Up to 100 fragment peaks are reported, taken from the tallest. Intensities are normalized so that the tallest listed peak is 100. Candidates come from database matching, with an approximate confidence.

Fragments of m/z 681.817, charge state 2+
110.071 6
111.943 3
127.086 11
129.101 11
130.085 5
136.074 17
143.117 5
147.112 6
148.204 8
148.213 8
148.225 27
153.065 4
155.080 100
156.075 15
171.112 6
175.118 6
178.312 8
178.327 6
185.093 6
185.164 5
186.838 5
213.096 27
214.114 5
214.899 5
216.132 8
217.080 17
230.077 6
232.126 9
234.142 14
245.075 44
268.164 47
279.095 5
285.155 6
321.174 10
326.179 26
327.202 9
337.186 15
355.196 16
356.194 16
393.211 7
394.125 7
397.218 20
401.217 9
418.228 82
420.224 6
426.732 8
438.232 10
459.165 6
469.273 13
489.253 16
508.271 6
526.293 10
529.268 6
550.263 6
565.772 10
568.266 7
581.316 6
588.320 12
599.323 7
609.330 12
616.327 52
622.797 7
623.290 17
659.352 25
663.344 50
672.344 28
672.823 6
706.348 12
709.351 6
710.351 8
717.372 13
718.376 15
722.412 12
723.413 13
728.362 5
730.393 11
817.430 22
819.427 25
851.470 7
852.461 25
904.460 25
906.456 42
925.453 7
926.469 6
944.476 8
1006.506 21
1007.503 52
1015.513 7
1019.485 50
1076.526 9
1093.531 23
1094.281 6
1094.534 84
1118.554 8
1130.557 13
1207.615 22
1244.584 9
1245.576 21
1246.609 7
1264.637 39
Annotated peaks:
175.118  y1
489.253  y3
588.320  y4
659.352  y5
730.393  y6
817.430  y7
904.460  y8
1019.485  y9
1118.554  y10
245.075  b2
459.165  b4
217.080  a2
Sequence: DEVDSSAAVQWR
Match confidence: 99%
Competing matches: none close
Modifications: none
Elemental formula: C57H87N17O22
Explained intensity: 15%
Cleavages seen: 9 of 11
Stretches of unproven order: D1-E2, Q10-W11

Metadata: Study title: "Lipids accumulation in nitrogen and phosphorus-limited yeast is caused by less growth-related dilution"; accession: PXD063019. Species in the dataset: Yarrowia lipolytica and Rhodotorula toruloides. Sample details: strain: IFO0880; material: cells; method: label-free data-dependent acquisition, Orbitrap Fusion Lumos. The peptides result from digestion with trypsin. Fragmentation was carried out by HCD.